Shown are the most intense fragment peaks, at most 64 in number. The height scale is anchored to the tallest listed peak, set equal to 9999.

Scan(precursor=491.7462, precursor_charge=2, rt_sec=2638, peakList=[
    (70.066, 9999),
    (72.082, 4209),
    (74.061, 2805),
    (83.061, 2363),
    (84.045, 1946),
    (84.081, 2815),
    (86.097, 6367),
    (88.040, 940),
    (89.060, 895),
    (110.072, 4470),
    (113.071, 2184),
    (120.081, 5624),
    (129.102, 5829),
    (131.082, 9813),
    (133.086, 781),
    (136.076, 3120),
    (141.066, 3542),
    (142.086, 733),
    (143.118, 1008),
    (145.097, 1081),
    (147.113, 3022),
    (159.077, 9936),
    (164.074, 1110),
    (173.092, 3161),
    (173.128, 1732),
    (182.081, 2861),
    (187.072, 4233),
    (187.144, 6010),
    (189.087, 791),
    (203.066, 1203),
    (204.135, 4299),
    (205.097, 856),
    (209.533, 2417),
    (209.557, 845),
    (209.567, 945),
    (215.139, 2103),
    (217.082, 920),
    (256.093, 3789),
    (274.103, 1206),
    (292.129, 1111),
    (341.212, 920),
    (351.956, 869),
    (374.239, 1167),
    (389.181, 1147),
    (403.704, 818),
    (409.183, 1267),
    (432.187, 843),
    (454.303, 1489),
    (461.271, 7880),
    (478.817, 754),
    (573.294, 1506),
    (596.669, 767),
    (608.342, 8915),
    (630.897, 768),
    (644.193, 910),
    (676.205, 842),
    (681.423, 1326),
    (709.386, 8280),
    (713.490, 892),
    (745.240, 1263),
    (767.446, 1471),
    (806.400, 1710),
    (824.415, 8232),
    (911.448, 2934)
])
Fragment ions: y1 +K (147.113), y2 +G (204.135), y4 +GI (374.239), y5 +S (461.271), y6 +F (608.342), y7 +T (709.386), y8 +D (824.415), y9 +S (911.448), b2 +AS (159.077), b3 +D (274.103), y1-18 (129.102), y8-18 (806.400), y8-18^2+ (403.704), b2-18 (141.066), b3-18 (256.093), a2 (131.082), int(DT-28) (189.087), int(SD) (203.066), int(DT) (217.082), int(FSG) (292.129), imm. T (74.061), imm. K-17 (84.081), imm. L/I (86.097), imm. D (88.040), imm. F (120.081)
Sequence: ASDTFSGIGK - very high
Calculated mass: 981.4767 Da; Mass error: +1.1 ppm; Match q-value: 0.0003; Source protein: Adipogenesis regulatory factor (ADIRF, Q15847); Location: 61-70; Neutral mass: 981.478 Da

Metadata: The sample was sourced from Homo sapiens. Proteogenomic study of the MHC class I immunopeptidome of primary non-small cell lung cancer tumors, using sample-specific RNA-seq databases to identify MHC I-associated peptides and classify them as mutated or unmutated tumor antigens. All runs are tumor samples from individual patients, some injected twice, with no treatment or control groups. Conditions of this sample: material: lung tumor tissue; clinical group: non-small cell lung carcinoma; extract: MHC class I immunoprecipitation (W6/32), eluted peptides. Digestion: none; peptides measured without protease treatment. Measured on orbitrap.